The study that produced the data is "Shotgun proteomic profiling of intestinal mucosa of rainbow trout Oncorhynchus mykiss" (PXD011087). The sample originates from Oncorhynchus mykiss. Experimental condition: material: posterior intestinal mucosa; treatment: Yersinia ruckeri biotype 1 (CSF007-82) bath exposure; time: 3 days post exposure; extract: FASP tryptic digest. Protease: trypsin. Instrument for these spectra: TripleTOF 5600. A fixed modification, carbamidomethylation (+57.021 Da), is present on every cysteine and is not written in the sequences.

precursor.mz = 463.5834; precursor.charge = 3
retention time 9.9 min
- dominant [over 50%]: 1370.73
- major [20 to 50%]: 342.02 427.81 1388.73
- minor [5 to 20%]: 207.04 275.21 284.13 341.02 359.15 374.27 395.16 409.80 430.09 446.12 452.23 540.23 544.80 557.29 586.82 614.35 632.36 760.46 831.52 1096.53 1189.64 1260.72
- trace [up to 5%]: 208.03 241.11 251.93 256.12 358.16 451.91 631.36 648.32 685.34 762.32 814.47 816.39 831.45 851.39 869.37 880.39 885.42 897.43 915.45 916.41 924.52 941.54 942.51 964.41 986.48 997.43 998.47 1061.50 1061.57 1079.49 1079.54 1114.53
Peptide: QATEQAKEEVKK
Confidence in the match: high, 90%
Modifications: none; Chemical formula: C58H101N17O22; Error: -1.7 ppm; Intensity explained: 25%; Bond coverage: 5 of 11; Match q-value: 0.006; Measured neutral mass: 1387.728 Da
Fragment matches: y(5) = 632.36 | y(10) = 1189.64 | b(5)-H2O = 540.23 | y(6) = 760.46 | y(2) = 275.21 | y(5)-H2O = 614.35 | internal-TEQ = 359.15 | y(9)(2+) = 544.80 | b(10)-H2O = 1096.53 | b(3)-NH3 = 284.13 | y(10)-NH3(2+) = 586.82 | internal-EEV = 358.16 | y(7)-NH3 = 814.47 | y(8)-NH3 = 942.51 | b(10) = 1114.53 | y(8)-H2O = 941.54